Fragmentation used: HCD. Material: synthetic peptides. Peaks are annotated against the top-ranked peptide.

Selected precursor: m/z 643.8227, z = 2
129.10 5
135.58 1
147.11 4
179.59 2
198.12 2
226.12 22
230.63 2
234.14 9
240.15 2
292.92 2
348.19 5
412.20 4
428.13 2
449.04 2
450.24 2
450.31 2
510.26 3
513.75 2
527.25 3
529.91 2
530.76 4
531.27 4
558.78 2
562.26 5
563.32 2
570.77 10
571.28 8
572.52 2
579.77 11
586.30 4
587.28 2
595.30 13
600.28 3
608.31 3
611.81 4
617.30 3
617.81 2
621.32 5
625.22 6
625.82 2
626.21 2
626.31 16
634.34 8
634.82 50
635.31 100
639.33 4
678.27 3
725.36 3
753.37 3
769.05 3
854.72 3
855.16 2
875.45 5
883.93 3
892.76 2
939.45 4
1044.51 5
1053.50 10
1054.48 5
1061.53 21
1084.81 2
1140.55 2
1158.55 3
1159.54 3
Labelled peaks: y1-H2O at 129.10, y1 at 147.11, a2 at 198.12, b2 at 226.12, y2 at 234.14, y3 at 348.19, b3 at 412.20, b8++ at 527.25, y8++ at 531.27, b9-NH3++ at 562.26, b9++ at 570.77, int. RNWN at 571.28, y9-H2O++ at 586.30, y9++ at 595.30, b5-H2O at 621.32, p-H2O++ at 634.82, p-NH3++ at 635.31, b5 at 639.33, b6 at 753.37, y7 at 875.45, b7 at 939.45, y8-NH3 at 1044.51, b8 at 1053.50, y8 at 1061.53, b9 at 1140.55
Peptide call: PQWARNWNSK - firm, 99%
Modifications: none | Elemental formula: C58H83N19O15 | Precursor mass error: -0.6 ppm | Bonds covered: 8 of 9 | Residues whose order the peaks leave open: A4-R5